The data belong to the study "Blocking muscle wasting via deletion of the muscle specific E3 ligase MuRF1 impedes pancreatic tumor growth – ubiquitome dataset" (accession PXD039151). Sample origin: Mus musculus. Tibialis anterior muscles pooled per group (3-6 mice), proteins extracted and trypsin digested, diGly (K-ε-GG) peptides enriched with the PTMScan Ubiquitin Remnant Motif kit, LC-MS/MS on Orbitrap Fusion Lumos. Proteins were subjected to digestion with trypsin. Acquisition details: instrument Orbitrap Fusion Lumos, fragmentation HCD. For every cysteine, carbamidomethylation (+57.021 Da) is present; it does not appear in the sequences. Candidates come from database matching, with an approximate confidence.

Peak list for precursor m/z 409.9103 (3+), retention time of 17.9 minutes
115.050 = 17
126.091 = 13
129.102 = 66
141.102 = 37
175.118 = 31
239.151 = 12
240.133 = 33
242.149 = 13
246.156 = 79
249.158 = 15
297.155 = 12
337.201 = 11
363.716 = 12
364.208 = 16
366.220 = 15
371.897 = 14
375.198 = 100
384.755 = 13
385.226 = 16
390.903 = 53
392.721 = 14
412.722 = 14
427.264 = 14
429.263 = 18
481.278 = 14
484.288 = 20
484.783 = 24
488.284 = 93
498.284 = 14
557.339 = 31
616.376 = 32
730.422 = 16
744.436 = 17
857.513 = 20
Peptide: KQIQK[GG]LEAR
Conf.: uncertain, 50%
Other contenders: K[GG]QIQKLEAR (outside chance, 25%); K[GG]QLQKLEAR (outside chance, 25%)
Assigned peaks, taking the likeliest candidate: 175.118 is y1; 246.156 is y2; 375.198 is y3; 488.284 is y4; 730.422 is y5; 427.264 is b6²⁺; 239.151 is b2-H2O; 240.133 is b2-NH3; 481.278 is b4-NH3; 242.149 is int QI; 484.288 is int IQK[GG]